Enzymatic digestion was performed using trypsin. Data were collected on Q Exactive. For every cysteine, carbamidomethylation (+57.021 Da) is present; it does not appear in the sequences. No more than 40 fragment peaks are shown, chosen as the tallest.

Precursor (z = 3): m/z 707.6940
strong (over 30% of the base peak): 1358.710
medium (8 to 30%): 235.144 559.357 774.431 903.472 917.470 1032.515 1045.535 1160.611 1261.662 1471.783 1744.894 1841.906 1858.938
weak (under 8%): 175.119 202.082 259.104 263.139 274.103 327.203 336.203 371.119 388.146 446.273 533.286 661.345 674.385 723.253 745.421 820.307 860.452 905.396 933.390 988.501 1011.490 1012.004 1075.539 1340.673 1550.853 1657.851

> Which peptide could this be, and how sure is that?
VYNSGELPTKEEIQNIMR, probability 99%

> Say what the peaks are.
{"y1 +R": 175.12, "y4 +NIM": 533.29, "y5 +Q": 661.35, "y6 +I": 774.43, "y7 +E": 903.47, "y8 +E": 1032.52, "y9 +K": 1160.61, "y10 +T": 1261.66, "y11 +P": 1358.71, "y12 +L": 1471.78, "y14 +GE": 1657.85, "y15 +S": 1744.89, "y16 +N": 1858.94, "b2 +VY": 263.14, "y16-NH3": 1841.91, "a2": 235.14, "int. NS": 202.08, "int. NSG": 259.10, "int. SGE": 274.10, "int. PTK": 327.20, "int. NSGE": 388.15}

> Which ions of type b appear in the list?
b2.

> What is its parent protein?
Uncharacterized protein (TPHV1_20037, A0A0B7GX66, Treponema phagedenis), residues 214 to 231.

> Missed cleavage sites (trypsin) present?
Missed sites: 1, after K10.

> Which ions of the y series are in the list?
y1, y4, y5, y6, y7, y8, y9, y10, y11, y12, y14, y15 and y16.